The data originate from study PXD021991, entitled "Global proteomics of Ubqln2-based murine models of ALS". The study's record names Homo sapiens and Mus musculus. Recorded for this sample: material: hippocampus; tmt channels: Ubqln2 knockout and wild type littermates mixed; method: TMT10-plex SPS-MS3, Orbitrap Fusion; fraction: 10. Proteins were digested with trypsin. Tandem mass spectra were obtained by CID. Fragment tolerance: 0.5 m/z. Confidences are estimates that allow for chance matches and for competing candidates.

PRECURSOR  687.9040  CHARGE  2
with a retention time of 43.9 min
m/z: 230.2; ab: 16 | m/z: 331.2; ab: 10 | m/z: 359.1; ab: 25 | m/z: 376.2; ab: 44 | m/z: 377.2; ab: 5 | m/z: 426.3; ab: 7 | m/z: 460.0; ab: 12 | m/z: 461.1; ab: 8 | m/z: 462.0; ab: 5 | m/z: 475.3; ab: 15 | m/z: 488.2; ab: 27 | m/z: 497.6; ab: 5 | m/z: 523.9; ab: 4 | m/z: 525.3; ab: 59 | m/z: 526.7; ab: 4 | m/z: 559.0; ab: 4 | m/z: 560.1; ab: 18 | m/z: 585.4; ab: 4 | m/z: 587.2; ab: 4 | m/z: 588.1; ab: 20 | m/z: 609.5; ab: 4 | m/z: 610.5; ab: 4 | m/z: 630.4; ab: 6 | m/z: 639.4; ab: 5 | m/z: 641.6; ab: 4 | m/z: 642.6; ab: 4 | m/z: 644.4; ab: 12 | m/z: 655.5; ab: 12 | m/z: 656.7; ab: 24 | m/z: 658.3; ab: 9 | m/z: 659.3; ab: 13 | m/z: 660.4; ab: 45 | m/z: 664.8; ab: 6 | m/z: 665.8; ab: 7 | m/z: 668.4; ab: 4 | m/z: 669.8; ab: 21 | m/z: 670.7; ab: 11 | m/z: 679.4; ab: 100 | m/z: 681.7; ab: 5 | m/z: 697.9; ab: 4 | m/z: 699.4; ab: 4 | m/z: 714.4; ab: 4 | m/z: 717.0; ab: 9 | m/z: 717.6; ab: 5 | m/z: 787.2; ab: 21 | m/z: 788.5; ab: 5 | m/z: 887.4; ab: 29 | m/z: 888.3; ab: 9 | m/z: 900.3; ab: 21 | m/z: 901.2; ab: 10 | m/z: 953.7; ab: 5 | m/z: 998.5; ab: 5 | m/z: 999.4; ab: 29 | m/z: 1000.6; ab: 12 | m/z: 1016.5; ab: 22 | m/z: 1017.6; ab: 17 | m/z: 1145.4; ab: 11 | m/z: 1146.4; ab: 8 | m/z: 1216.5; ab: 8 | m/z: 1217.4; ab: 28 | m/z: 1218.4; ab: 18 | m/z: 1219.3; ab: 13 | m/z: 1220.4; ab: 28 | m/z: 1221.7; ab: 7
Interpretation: (tmt)-EEGNQLVK(tmt), very high
Modifications: a TMT 6/10/11-plex tag on the N-terminus and a TMT 6/10/11-plex tag on K8
Elemental formula: C54[13C]8H105N13[15N]2O19
Mass error: +1.0 ppm
Matched intensity: 36%
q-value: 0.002
Source protein: Sperm-associated antigen 1 (Spag1, Q80ZX8)
Taxon: Mus musculus
Fragment assignments: 331.2: a1 | 359.1: b1 | 376.2: y1 | 377.2: y1 iso1 | 460.0: a2 | 475.3: y2 | 488.2: b2 | 659.3: b4 | 699.4: y4-NH3 | 787.2: b5 | 887.4: y6 | 888.3: y6 iso1 | 900.3: b6 | 901.2: b6 iso1 | 998.5: y7-H2O | 999.4: b7 | 1000.6: b7 iso1 | 1016.5: y7 | 1017.6: y7 iso1